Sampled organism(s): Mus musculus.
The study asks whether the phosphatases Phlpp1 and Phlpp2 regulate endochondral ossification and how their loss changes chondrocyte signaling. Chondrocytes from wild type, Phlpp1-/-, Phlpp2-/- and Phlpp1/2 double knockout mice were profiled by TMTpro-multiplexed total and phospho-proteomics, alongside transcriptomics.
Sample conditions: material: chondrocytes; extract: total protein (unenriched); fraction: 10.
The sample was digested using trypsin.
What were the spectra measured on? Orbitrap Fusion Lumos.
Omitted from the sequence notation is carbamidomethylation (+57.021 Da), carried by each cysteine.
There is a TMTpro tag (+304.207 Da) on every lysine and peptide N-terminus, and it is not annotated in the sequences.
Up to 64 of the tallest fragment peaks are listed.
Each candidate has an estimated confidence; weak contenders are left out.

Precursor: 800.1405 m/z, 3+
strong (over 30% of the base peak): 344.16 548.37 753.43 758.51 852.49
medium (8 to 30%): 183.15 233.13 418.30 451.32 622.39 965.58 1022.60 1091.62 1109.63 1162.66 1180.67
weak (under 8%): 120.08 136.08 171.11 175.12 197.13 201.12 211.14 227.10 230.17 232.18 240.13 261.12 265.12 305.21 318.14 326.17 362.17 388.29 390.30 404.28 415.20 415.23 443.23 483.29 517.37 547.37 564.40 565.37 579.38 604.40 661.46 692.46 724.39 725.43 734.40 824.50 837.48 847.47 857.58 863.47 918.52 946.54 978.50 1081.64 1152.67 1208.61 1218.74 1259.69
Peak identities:
ion	m/z
y1	451.32
y2	548.37
y3	661.46
y4	758.51
y5	857.58
y8	1218.74
b1	418.30
b2	565.37
b3	622.39
b4	753.43
b5	852.49
b6	965.58
b7	1022.60
b8	1109.63
b9	1180.67
b8-H2O	1091.62
b9-H2O	1162.66
a1	390.30
a4	725.43
a5	824.50
a8	1081.64
a9	1152.67
internal LG	171.11
internal PL-CO	183.15
internal VP	197.13
internal TV	201.12
internal PL	211.14
internal PY-CO	233.13
internal PY	261.12
internal YT	265.12
internal PYT-H2O	344.16
internal PYT	362.17
imm F	120.08
imm Y	136.08
cleaved tag	305.21
ID: LFGMVLGSAPYTVPLPK (near certain)
Monoisotopic mass: 2397.3991 Da
Precursor error: +0.2 ppm
Cleavages seen: 14 of 16
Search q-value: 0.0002
Protein match: MICOS complex subunit Mic60 (Immt, Q8CAQ8)
Position in protein: 85-101
Taxon: Mus musculus